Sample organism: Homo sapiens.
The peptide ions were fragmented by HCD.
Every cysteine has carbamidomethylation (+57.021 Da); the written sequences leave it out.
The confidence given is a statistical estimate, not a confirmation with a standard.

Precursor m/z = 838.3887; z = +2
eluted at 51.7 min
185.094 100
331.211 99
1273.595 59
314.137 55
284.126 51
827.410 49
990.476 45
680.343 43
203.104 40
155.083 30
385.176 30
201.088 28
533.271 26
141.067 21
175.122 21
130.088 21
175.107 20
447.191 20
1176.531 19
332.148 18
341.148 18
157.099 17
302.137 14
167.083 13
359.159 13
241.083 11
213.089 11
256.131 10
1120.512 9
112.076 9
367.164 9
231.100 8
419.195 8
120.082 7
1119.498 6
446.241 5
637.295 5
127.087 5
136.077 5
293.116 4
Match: TTEAPGEYFFSDGVR
Assignment confidence: secure
PTMs: none
Formula: C75H106N18O26
Calculated monoisotopic mass: 1674.7526 Da
Protein: Inosine-5'-monophosphate dehydrogenase 1 (IMPDH1, P20839)
Interpreted peaks:
- 185.094: b2-H2O
- 331.211: y3
- 1273.595: y11
- 314.137: b3-H2O
- 284.126: int(PGE)
- 827.410: y7
- 990.476: y8
- 680.343: y6
- 203.104: b2
- 155.083: int(PG)
- 385.176: b4-H2O
- 201.088: int(EA)
- 533.271: y5
- 175.122: y1
- 175.107: a2
- 447.191: int(PGEY)
- 1176.531: y10
- 332.148: b3
- 157.099: int(GV)
- 302.137: int(TEA)
- 359.159: int(SDGV)
- 213.089: int(TE-H2O)
- 231.100: int(TE)
- 120.082: imm. F
- 446.241: y4
- 637.295: y11^2
- 127.087: int(PG-CO)
- 136.077: imm. Y
- 293.116: int(EY)